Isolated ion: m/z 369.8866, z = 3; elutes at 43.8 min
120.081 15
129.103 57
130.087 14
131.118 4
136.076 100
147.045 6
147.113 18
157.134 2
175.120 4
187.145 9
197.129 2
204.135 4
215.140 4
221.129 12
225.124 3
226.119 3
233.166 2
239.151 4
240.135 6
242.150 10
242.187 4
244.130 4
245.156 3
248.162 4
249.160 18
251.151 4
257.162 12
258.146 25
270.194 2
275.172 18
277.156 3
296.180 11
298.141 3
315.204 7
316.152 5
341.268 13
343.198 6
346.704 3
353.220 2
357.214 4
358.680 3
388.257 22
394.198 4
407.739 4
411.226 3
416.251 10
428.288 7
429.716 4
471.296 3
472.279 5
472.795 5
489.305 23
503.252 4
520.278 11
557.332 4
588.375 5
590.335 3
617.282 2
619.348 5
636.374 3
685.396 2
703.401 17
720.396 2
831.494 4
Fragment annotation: y1 147.113; y2 275.172; y3 388.257; y4 489.305; y4 2+ 245.156; y5 588.375; y6 703.401; y7 831.494; y7 2+ 416.251; y8 2+ 472.795; b2 277.156; b4 520.278; b5 619.348; b6 720.396; y1-H2O 129.103; y1-NH3 130.087; y2-H2O 257.162; y2-NH3 258.146; y4-H2O 471.296; y4-NH3 472.279; y6-H2O 685.396; y6-H2O 2+ 343.198; y7-NH3 2+ 407.739; b4-NH3 503.252; a2 249.160; int TL-CO 187.145; int TL-H2O 197.129; int TL 215.140; int LQ 242.150; int LK 242.187; int KD 244.130; int DVT-H2O 298.141; int DVT 316.152; int LKD 357.214; imm. Y 136.076
Top candidate: YLKDVTLQK 99%
Formula: C51H86N12O15
Intensity explained: 75%
Bond coverage: 8 of 8
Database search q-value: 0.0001
Species: Homo sapiens
Neutral mass: 1106.638 Da
Residues the ladder does not order: none

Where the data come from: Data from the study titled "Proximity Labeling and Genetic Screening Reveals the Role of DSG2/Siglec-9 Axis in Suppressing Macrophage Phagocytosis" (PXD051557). The sample analysed here came from Homo sapiens. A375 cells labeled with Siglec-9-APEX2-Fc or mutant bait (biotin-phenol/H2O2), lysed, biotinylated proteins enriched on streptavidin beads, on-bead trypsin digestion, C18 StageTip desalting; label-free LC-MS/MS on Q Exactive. The sample: strain: A375 melanoma cell line; material: cells; extract: streptavidin enrichment of biotinylated proteins. The protease here was trypsin. The instrument was Q Exactive, and the fragmentation method was HCD.